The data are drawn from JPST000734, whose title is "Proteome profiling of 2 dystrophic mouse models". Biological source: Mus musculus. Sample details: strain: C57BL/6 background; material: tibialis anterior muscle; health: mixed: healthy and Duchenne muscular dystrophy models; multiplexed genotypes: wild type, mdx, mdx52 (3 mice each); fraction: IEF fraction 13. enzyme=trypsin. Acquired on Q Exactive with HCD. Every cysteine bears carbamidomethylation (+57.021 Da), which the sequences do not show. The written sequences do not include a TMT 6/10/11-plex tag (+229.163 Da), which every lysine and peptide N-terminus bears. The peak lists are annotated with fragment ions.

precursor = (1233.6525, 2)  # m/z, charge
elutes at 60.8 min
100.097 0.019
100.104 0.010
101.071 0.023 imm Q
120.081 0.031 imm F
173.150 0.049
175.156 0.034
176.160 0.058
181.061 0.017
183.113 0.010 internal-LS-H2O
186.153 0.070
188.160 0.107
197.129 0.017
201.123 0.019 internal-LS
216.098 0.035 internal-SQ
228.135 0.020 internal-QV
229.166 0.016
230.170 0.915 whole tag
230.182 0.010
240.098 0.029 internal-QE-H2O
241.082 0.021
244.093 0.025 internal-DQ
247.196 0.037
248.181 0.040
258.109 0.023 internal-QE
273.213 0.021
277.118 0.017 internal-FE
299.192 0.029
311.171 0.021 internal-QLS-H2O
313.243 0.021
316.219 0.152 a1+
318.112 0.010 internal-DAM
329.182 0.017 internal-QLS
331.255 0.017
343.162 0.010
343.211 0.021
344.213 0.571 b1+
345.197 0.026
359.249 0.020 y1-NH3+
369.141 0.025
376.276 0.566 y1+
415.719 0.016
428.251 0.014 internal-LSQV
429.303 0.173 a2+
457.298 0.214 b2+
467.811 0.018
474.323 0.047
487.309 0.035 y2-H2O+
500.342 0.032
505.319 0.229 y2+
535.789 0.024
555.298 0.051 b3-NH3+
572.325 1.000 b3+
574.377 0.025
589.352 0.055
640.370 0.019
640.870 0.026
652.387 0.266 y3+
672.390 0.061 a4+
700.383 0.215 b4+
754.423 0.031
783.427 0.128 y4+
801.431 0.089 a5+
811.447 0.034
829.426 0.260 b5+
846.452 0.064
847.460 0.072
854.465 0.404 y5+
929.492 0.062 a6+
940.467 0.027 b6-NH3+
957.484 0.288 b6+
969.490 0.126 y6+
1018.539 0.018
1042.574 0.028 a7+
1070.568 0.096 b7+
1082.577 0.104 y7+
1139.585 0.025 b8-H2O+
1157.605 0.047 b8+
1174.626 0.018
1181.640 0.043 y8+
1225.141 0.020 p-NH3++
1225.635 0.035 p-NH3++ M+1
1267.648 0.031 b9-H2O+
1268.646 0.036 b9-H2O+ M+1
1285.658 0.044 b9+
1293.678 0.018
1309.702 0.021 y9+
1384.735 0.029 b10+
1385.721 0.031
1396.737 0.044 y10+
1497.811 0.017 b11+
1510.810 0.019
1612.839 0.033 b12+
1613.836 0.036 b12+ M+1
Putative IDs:
1) NLDQEQLSQVLDAMFEK (99%)
Calculated monoisotopic mass: 2465.2878 Da | Error: +1.1 ppm | Matched intensity: 85% | From protein: cAMP-dependent protein kinase type II-alpha regulatory subunit (Prkar2a, P12367) | Residues: 139-155 | Species: Mus musculus | Stretches of unproven order: none